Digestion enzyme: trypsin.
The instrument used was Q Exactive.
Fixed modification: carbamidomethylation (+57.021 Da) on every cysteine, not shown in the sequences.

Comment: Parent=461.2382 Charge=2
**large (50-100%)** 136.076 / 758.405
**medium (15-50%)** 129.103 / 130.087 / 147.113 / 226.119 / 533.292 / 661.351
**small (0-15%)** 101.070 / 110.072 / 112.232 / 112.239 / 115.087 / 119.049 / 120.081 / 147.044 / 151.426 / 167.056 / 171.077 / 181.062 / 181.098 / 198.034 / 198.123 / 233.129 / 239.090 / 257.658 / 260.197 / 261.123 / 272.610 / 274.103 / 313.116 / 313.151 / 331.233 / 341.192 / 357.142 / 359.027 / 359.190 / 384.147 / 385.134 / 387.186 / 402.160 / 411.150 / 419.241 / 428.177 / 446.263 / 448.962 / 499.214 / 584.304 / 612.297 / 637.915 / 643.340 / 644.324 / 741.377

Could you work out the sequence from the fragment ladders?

Neutral mass 920.462 Da (precursor m/z 461.2382, 2+).

y ladder, starting at 19.018 for water plus a proton, read from the C-terminus:
y1 147.113: +128.095 = K
y2 260.197: +113.084 = L/I
y3 331.233: +71.036 = A
y4 446.263: +115.030 = D
y5 533.292: +87.029 = S
y6 661.351: +128.059 = Q
y7 758.405: +97.054 = P
From the final y ion to the whole peptide (MH+): 163.06 = Y

The peptide YPQSDALK is the match, with a theoretical mass of 920.460 Da. The mass differences alone cannot distinguish L from I.

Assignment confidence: firm, 99%
Matched peaks: immonium Q at 101.070 | y1-H2O at 129.103 | y1-NH3 at 130.087 | immonium Y at 136.076 | y1 at 147.113 | internal PQ-CO at 198.123 | internal PQ at 226.119 | a2 at 233.129 | y2 at 260.197 | b2 at 261.123 | internal SDA at 274.103 | internal PQS at 313.151 | y3 at 331.233 | internal SDAL at 387.186 | internal QSDA at 402.160 | internal PQSD at 428.177 | y4 at 446.263 | internal PQSDA at 499.214 | y5 at 533.292 | internal PQSDAL at 612.297 | y6-H2O at 643.340 | y6-NH3 at 644.324 | y6 at 661.351 | y7-NH3 at 741.377 | y7 at 758.405